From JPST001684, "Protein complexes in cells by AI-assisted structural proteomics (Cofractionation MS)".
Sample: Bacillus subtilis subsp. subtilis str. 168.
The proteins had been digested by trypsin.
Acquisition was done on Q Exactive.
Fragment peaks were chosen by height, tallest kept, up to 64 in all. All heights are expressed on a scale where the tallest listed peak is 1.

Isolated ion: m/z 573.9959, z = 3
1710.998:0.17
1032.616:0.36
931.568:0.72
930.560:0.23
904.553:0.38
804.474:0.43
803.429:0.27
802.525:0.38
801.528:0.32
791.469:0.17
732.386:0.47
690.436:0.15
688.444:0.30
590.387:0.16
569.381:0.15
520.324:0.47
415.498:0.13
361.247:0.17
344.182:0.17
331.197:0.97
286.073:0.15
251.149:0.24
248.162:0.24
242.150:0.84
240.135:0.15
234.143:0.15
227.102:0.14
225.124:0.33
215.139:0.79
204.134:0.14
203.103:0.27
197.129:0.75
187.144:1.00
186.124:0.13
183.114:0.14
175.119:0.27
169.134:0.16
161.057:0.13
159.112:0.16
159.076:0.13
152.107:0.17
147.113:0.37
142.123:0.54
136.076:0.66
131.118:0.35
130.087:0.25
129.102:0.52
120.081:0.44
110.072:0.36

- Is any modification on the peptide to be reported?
  No reportable modification.

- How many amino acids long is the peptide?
  Peptide length = 17 residues.

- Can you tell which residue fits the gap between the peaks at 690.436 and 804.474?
  Observed 114.038, residue mass 114.043, matched to asparagine (N).

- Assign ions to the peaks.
  H immonium: 110.072
y1-H2O+: 129.102
y1-NH3+: 130.087
y1+: 147.113
y2+: 234.143
b2+: 251.149
y3+: 331.197
b5+: 520.324
b7+: 690.436
y7+: 732.386
y8+: 803.429
b8+: 804.474

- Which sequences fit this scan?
  HLGLVLGNLASSLNPSK
Match confidence: 99%

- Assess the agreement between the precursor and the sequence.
  The error is -1.2 ppm relative to the theoretical m/z of 573.9966.

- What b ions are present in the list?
  b2, b5, b7 and b8.